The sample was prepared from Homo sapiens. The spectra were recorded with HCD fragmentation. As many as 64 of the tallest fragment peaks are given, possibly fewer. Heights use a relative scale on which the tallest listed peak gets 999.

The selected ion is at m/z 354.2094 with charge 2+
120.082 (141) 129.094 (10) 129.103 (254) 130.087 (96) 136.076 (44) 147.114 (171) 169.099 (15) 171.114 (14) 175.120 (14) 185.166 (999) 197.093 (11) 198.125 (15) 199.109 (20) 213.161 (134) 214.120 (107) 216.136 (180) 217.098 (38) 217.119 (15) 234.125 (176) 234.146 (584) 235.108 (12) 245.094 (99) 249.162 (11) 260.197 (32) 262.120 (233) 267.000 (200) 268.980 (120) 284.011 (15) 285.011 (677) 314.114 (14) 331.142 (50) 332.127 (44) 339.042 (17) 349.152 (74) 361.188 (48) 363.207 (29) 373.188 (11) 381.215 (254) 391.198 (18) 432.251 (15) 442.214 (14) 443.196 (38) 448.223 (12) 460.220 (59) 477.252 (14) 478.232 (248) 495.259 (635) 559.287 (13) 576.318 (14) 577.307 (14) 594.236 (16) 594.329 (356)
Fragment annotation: y1 (147.114), y2 (234.146), y3 (381.215), y4 (495.259), y5 (594.329), b2 (213.161), y1-H2O (129.103), y1-NH3 (130.087), y2-H2O (216.136), y2-NH3 (217.119), y3-H2O (363.207), y4-H2O (477.252), y4-NH3 (478.232), y5-H2O (576.318), y5-NH3 (577.307), a2 (185.166), int VN (214.120), int FS-H2O (217.098), int NF-CO (234.125), int FS (235.108), int NF (262.120), int NFS-H2O (331.142), int NFS (349.152), int VNF (361.188), int VNFS (448.223), immonium F (120.082)
Candidate: LVNFSK
Certainty: 0.98
Modifications: none; Molecular formula: C33H54N8O9; Theoretical neutral mass: 706.4014 Da; Intensity explained: 76%; Observed mass: 706.404 Da